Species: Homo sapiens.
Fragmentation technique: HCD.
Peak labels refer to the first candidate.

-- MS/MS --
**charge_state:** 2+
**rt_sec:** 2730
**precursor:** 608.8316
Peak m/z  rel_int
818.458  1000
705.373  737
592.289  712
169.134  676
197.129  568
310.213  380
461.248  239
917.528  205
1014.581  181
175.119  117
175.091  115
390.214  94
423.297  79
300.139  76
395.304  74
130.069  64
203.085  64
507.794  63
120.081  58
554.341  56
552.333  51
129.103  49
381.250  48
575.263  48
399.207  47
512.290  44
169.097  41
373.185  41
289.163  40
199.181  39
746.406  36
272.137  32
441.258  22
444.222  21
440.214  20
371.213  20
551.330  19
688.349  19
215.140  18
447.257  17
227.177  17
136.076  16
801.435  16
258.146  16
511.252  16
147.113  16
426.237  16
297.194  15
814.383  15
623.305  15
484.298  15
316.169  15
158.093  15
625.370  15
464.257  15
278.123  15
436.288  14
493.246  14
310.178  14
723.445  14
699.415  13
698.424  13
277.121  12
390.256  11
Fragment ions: 175.12: y1+ +R, 289.16: y2+ +N, 390.21: y3+ +T, 461.25: y4+ +A, 592.29: y5+ +M, 705.37: y6+ +I, 818.46: y7+ +L, 917.53: y8+ +V, 1014.58: y9+ +P, 507.79: y9++, 203.09: b2+ +MA, 300.14: b3+ +P, 399.21: b4+ +V, 512.29: b5+ +L, 625.37: b6+ +I, 158.09: y1-NH3+, 272.14: y2-NH3+, 373.19: y3-NH3+, 444.22: y4-NH3+, 575.26: y5-NH3+, 688.35: y6-NH3+, 801.44: y7-NH3+, 175.09: a2+, 371.21: a4+, 484.30: a5+, 169.10: int. AP, 169.13: int. PV-CO, 197.13: int. PV, 199.18: int. LI-CO, 227.18: int. LI, 310.21: int. PVL, 316.17: int. IMA, 381.25: int. APVL, 423.30: int. PVLI, 554.34: int. PVLIM
Candidates, best first: {"MAPVLIMATNR": "secure"}
Theoretical neutral mass: 1215.6468 Da | Intensity explained: 90% | Protein match: RuvB-like 2 (RUVBL2, Q9Y230) | Precursor neutral mass: 1215.649 Da | Stretches of unproven order: M1-A2